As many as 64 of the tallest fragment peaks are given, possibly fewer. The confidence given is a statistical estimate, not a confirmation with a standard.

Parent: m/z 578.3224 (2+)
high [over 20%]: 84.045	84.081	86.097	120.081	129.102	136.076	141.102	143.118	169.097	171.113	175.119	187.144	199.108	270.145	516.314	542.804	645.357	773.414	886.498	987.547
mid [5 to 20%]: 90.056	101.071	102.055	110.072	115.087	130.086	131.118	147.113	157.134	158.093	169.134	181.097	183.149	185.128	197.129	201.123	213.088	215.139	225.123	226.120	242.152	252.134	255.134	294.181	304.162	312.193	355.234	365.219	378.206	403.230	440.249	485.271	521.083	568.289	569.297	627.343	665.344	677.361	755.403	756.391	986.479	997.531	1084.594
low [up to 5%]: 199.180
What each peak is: 84.045 [imm. E-H2O]; 86.097 [imm. L/I]; 101.071 [imm. Q]; 102.055 [imm. E]; 141.102 [a2]; 158.093 [y1-NH3]; 169.097 [b2]; 171.113 [PT-CO internal]; 175.119 [y1]; 181.097 [PT-H2O internal]; 187.144 [TL-CO internal]; 197.129 [TL-H2O internal]; 199.108 [PT internal]; 215.139 [TL internal]; 242.152 [a3]; 252.134 [b3-H2O]; 270.145 [b3]; 294.181 [PTL-H2O internal]; 304.162 [y2]; 312.193 [PTL internal]; 365.219 [b4-H2O]; 378.206 [y6-H2O++]; 403.230 [y3]; 440.249 [PTLQ internal]; 485.271 [y8-H2O++]; 516.314 [y4]; 542.804 [y9++]; 569.297 [PTLQE internal]; 627.343 [y5-H2O]; 645.357 [y5]; 755.403 [y6-H2O]; 756.391 [y6-NH3]; 773.414 [y6]; 886.498 [y7]; 987.547 [y8]; 1084.594 [y9]
Peptide matches: {"APTLQELVER": "firm"}
Theoretical neutral mass: 1154.6295 Da
Precursor mass error: +0.6 ppm
Explained intensity: 73%
Protein: Transporter, outer membrane receptor (OMR) family (MXAN_4365, Q1D485)
Measured neutral mass: 1154.630 Da
Stretches of unproven order: none

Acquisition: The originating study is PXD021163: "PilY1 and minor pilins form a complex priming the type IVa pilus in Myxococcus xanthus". Source organism: Myxococcus xanthus DK 1622. Sample details: strain: DK1622 derivative. The protease here was trypsin. Instrument: Q Exactive.